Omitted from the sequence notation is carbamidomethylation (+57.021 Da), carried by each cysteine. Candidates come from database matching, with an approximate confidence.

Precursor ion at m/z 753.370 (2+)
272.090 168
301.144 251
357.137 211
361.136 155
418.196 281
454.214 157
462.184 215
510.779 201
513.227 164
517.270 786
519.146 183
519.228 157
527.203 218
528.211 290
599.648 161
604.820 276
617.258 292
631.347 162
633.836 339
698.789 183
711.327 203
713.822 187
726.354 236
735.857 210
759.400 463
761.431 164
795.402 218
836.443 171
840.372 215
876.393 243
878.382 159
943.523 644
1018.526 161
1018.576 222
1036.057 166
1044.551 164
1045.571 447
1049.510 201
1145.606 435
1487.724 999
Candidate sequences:
- DSSATTALELVAGDR	fairly confident, 90%
PTMs: none
Formula: C61H104N18O26
Explained intensity: 30%
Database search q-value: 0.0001
Source protein: Structural maintenance of chromosomes protein (SMC2, F1MY41)
Position in protein: 534-548
Organism: Bos taurus
Measured neutral mass: 1504.725 Da
Residues the ladder does not order: D1-A4, A7-L8, V11-R15
Labelled peaks: 517.270 y5; 759.400 y7; 943.523 y9; 1044.551 y10; 1145.606 y11; 361.136 b4; 462.184 b5; 876.393 b9; 272.090 b3-18

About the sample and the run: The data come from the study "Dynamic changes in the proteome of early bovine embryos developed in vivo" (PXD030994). Sample: Bos taurus. Recorded for this sample: strain: Holstein (donor dams); material: pooled embryos; setting: developed in vivo; time: blastocyst. Proteolysis: trypsin. Instrument | timsTOF Pro.